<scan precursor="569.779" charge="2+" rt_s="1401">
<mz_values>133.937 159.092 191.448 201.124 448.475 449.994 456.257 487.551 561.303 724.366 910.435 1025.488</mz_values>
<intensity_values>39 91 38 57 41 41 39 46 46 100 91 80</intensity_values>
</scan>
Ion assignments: 724.37 y6, 910.44 y7, 1025.49 y8, 201.12 a2, 159.09 immonium W
Top hit: LDWNQTSFK
How sure: 0.90
PTMs: none | Explained intensity: 59% | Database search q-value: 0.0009 | Protein: Methionyl-tRNA formyltransferase (fmt, A0A4V1GLU7) | Position in protein: 214-222 | Observed mass: 1137.543 Da | Order taken from the database: N4-K9

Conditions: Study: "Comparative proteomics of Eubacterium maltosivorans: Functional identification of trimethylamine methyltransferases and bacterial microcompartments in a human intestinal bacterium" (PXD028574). Organism: Eubacterium maltosivorans. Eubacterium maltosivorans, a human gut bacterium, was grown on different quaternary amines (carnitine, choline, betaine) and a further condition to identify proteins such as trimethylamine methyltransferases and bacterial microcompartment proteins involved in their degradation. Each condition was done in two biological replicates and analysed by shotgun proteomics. Conditions of this sample: material: cells; medium: basal medium with 2.5 g/L peptone and 2.5 g/L yeast extract; time: late exponential phase. Digestion was done with trypsin. The instrument in this experiment was Orbitrap Exploris 480; ions were fragmented by HCD.